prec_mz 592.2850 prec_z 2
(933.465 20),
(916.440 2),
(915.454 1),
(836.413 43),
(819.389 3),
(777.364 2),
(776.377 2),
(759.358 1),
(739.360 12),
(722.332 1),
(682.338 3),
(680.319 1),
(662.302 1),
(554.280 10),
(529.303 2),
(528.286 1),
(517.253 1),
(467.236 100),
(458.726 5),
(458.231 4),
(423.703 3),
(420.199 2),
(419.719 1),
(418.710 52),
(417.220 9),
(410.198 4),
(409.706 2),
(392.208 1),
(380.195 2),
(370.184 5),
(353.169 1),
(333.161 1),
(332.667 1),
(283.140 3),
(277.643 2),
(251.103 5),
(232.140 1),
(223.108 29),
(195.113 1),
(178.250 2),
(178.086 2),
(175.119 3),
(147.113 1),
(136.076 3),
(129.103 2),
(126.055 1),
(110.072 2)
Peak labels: {"110.072": "immonium H", "136.076": "immonium Y", "175.119": "y(1)", "195.113": "int. PP", "223.108": "a(2)", "232.140": "y(2)", "251.103": "b(2)", "277.643": "y(5)^2", "283.140": "int. PGQ", "333.161": "y(6)-NH3^2", "370.184": "y(7)^2", "380.195": "int. PPGQ", "410.198": "y(8)-NH3^2", "417.220": "y(4)", "418.710": "y(8)^2", "420.199": "int. PGQH", "458.726": "y(9)-NH3^2", "467.236": "y(9)^2", "517.253": "int. PPGQH", "554.280": "y(5)", "682.338": "y(6)", "722.332": "y(7)-NH3", "739.360": "y(7)", "819.389": "y(8)-NH3", "836.413": "y(8)", "916.440": "y(9)-NH3", "933.465": "y(9)"}
Sequence: SYPPGQHGQGR
Estimated confidence: 99%
Mods: none; Molecular formula: C50H74N18O16; Calculated monoisotopic mass: 1182.5530 Da; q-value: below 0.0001

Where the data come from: The biological material was derived from Moorella thermoacetica ATCC 39073. Experimental condition: strain: ATCC 39073. Enzyme used for proteolysis: trypsin. Precursors were fragmented using HCD; instrument: Orbitrap Fusion Lumos.